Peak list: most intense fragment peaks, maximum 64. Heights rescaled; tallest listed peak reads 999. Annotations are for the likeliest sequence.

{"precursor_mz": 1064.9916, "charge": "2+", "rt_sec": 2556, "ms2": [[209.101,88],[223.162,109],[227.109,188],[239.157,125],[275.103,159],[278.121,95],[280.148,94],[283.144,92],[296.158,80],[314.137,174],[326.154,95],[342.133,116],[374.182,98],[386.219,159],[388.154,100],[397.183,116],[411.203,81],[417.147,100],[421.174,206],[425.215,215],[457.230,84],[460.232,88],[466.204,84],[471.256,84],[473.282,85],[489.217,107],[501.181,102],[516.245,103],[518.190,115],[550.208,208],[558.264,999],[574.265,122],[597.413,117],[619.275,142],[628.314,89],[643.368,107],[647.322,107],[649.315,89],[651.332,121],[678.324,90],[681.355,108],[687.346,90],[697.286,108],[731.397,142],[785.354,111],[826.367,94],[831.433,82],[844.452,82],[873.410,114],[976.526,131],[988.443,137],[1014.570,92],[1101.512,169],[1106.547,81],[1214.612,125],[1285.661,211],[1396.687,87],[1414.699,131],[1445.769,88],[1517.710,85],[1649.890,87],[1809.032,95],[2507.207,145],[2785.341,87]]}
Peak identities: y5 = 558.26; y8 +TVD = 873.41; y9 +D = 988.44; y10 +L = 1101.51; y11 +I = 1214.61; y12 +A = 1285.66; y13 +E = 1414.70; b2 +EP = 227.11; b3 +D = 342.13; y13-H2O = 1396.69; b4-H2O = 421.17; b5-H2O = 550.21; b6-H2O = 697.29; a3 = 314.14; int PEFEAI = 687.35
Sequence: EPDPEFEAILDTVDPNRDG, probability 0.90
Chemical formula: C91H137N23O36; Calculated monoisotopic mass: 2127.9597 Da; Matched intensity: 37%; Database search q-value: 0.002; Protein match: Spectrin alpha chain, non-erythrocytic 1 (SPTAN1, Q13813); Location: 2366-2384; Protein's organism: Homo sapiens; Residues whose order the peaks leave open: E1-P2, P4-F6, T12-D14, P15-G19

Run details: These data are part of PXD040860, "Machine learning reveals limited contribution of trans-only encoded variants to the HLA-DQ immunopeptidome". Taxon: Homo sapiens. Experimental condition: run type: fraction series; strain: IHW09063; material: HLA-homozygous B lymphoblastoid cells; medium: RPMI with 15% fetal bovine serum and sodium pyruvate; extract: HLA-DQ-bound peptides (SPVL3 antibody affinity eluate); fraction: RP-HPLC fraction 26. There was no protease digestion in this experiment. Spectra were acquired on TripleTOF 5600.